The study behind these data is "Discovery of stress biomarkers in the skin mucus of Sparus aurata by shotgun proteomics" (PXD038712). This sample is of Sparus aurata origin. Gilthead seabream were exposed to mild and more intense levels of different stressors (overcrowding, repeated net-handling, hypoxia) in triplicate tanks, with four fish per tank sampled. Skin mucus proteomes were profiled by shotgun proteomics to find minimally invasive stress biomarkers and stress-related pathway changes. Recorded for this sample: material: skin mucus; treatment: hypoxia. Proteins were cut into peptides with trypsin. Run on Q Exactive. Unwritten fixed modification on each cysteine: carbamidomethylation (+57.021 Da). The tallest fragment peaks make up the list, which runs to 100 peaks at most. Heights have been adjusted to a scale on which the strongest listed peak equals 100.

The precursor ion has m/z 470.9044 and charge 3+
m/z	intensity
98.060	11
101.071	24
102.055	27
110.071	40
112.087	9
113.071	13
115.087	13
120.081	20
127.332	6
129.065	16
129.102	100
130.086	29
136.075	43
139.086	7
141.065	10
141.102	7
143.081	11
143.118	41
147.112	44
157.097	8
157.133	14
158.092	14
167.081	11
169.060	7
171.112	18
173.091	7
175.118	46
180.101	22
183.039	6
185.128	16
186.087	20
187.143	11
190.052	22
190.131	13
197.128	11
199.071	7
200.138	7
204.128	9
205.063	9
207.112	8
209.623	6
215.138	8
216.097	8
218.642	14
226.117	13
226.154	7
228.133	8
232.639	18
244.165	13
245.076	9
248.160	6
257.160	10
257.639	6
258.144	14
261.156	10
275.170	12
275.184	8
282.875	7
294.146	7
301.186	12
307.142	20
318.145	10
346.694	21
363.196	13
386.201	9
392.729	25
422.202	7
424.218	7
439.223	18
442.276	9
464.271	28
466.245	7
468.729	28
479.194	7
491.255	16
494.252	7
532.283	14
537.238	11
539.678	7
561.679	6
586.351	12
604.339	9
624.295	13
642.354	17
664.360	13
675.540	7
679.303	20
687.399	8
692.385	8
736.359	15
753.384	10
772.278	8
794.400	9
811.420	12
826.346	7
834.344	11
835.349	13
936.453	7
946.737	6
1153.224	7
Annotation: 101.07 = Q immonium, 102.06 = E immonium, 110.07 = H immonium, 112.09 = R-NH3 immonium, 129.10 = y1-H2O+, 130.09 = y1-NH3+, 147.11 = y1+, 204.13 = b3++, 232.64 = b4++, 257.16 = y2-H2O+, 258.14 = y2-NH3+, 275.17 = y2+, 346.69 = b6++, 386.20 = y3-H2O+, 464.27 = b4+, 468.73 = b8++, 692.39 = b6+, 834.34 = y7+, 936.45 = b8+
Proposed peptide: RLHGLDEDAEQK, 0.99
Formula: C58H95N19O22; Precursor mass error: +1.0 ppm; Matched intensity: 31%; Source protein: DNA replication licensing factor MCM4 (MCM4, A0A671UPR7); Location: 437-448; Protein's organism: Sparus aurata